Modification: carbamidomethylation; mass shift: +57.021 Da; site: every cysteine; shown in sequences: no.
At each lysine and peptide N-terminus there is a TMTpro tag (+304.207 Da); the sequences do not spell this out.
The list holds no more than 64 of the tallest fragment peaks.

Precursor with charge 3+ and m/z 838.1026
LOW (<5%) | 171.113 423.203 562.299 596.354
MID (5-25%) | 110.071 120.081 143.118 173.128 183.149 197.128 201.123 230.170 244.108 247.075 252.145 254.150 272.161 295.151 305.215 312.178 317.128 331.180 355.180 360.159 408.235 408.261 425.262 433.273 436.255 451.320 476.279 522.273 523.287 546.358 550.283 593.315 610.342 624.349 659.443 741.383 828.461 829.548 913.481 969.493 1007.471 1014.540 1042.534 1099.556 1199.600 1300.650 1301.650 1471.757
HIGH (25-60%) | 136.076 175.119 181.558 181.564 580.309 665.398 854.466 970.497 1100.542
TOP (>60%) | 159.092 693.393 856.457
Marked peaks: 110.07 immonium H, 136.08 immonium Y, 143.12 internal GI-CO, 159.09 immonium W, 171.11 internal GI, 173.13 internal TV-CO, 175.12 y1, 201.12 internal TV, 244.11 internal WG, 247.08 internal MD, 254.15 internal GLT-H2O, 272.16 internal GLT, 295.15 y2-NH3, 305.22 whole tag, 312.18 y2, 317.13 internal MGQ, 360.16 internal MDL, 408.24 y3-NH3, 408.26 a1, 425.26 y3, 436.26 b1, 523.29 b2, 562.30 b3-H2O, 580.31 b3, 593.32 y5-NH3, 610.34 y5, 665.40 a4, 693.39 b4, 741.38 y6, 828.46 a5, 854.47 y7, 856.46 b5, 969.49 y8, 970.50 y8+i, 1014.54 a6, 1042.53 b6, 1099.56 b7, 1100.54 y9, 1199.60 y10, 1300.65 y11, 1301.65 y11+i
Suggested sequence: MSGIYWGLTVMDLMGQLHR
Conf.: 0.99
Lower-ranked matches: none in contention
Molecular formula: C106[13C]7H179N27[15N]2O29S3
Error: +3.9 ppm
Backbone bonds with an ion: 17 of 18
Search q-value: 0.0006
Source protein: Geranylgeranyl transferase type-2 subunit beta (RABGGTB, P53611)
Observed mass: 2511.286 Da
Order not shown by the fragments: G15-Q16

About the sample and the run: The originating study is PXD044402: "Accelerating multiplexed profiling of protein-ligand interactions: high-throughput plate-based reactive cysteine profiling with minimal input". The sample was prepared from Homo sapiens. Experimental condition: strain: HEK293T; material: cell lysate; extract: DBIA-labelled cysteine peptides, streptavidin enrichment. Proteolytic enzyme: trypsin. Setup: Orbitrap Eclipse, HCD.